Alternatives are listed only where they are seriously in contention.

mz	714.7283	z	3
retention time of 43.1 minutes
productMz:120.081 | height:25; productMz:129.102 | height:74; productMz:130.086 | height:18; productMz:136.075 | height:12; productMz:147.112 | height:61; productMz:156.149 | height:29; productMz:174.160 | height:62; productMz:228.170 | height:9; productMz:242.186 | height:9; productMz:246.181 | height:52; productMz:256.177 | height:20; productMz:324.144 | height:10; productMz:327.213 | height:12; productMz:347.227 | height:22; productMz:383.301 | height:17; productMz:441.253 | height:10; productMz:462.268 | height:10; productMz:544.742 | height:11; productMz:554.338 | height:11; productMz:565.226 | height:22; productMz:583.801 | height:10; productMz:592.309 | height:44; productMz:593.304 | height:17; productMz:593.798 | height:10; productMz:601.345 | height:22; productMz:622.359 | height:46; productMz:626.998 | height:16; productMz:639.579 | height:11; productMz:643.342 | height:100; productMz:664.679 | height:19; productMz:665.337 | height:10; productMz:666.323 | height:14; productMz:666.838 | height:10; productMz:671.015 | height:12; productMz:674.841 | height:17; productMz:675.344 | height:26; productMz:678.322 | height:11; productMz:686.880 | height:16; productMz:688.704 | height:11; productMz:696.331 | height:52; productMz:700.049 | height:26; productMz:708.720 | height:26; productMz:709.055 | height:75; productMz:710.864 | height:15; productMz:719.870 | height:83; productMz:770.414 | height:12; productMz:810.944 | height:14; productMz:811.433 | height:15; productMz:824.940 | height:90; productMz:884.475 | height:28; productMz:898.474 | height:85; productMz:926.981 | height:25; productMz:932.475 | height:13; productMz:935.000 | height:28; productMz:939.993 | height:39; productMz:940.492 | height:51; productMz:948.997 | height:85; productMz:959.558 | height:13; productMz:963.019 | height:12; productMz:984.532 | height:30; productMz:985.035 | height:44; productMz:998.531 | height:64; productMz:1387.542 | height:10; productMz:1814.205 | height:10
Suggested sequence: RGQVISEEQRPGTPLFTVK
Probability correct: 0.99
Could also be: n/a
What each peak is:
productMz:120.081 | height:25 | annotation:Imm-F; productMz:129.102 | height:74 | annotation:y1-H2O; productMz:130.086 | height:18 | annotation:y1-NH3; productMz:136.075 | height:12 | annotation:?; productMz:147.112 | height:61 | annotation:y1; productMz:156.149 | height:29 | annotation:?; productMz:174.160 | height:62 | annotation:?; productMz:228.170 | height:9 | annotation:y2-H2O; productMz:242.186 | height:9 | annotation:?; productMz:246.181 | height:52 | annotation:y2; productMz:256.177 | height:20 | annotation:?; productMz:324.144 | height:10 | annotation:?; productMz:327.213 | height:12 | annotation:?; productMz:347.227 | height:22 | annotation:y3; productMz:383.301 | height:17 | annotation:?; productMz:441.253 | height:10 | annotation:b4; productMz:462.268 | height:10 | annotation:?; productMz:544.742 | height:11 | annotation:?; productMz:554.338 | height:11 | annotation:b5; productMz:565.226 | height:22 | annotation:?; productMz:583.801 | height:10 | annotation:b10-NH3++; productMz:592.309 | height:44 | annotation:b10++; productMz:593.304 | height:17 | annotation:?; productMz:593.798 | height:10 | annotation:?; productMz:601.345 | height:22 | annotation:?; productMz:622.359 | height:46 | annotation:y11++; productMz:626.998 | height:16 | annotation:?; productMz:639.579 | height:11 | annotation:?; productMz:643.342 | height:100 | annotation:?; productMz:664.679 | height:19 | annotation:?; productMz:665.337 | height:10 | annotation:?; productMz:666.323 | height:14 | annotation:?; productMz:666.838 | height:10 | annotation:?; productMz:671.015 | height:12 | annotation:?; productMz:674.841 | height:17 | annotation:?; productMz:675.344 | height:26 | annotation:?; productMz:678.322 | height:11 | annotation:?; productMz:686.880 | height:16 | annotation:y12++; productMz:688.704 | height:11 | annotation:?; productMz:696.331 | height:52 | annotation:?; productMz:700.049 | height:26 | annotation:?; productMz:708.720 | height:26 | annotation:parent-H2O+++; productMz:709.055 | height:75 | annotation:parent-NH3+++; productMz:710.864 | height:15 | annotation:b13-H2O++; productMz:719.870 | height:83 | annotation:b13++; productMz:770.414 | height:12 | annotation:b7; productMz:810.944 | height:14 | annotation:?; productMz:811.433 | height:15 | annotation:?; productMz:824.940 | height:90 | annotation:b15++; productMz:884.475 | height:28 | annotation:?; productMz:898.474 | height:85 | annotation:b16++; productMz:926.981 | height:25 | annotation:?; productMz:932.475 | height:13 | annotation:?; productMz:935.000 | height:28 | annotation:?; productMz:939.993 | height:39 | annotation:b17-H2O++; productMz:940.492 | height:51 | annotation:b17-NH3++; productMz:948.997 | height:85 | annotation:b17++; productMz:959.558 | height:13 | annotation:y9; productMz:963.019 | height:12 | annotation:?; productMz:984.532 | height:30 | annotation:y18-H2O++; productMz:985.035 | height:44 | annotation:y18-H2O++ M+1; productMz:998.531 | height:64 | annotation:b18++; productMz:1387.542 | height:10 | annotation:?; productMz:1814.205 | height:10 | annotation:?

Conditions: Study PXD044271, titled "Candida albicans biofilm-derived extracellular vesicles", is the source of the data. The sample material stems from Candida albicans. Experimental condition: strain: SC5314; material: biofilm-derived extracellular vesicles; medium: RPMI 1640 with HEPES; time: 48 h biofilm growth. The sample was digested using trypsin. Run on Q Exactive HF.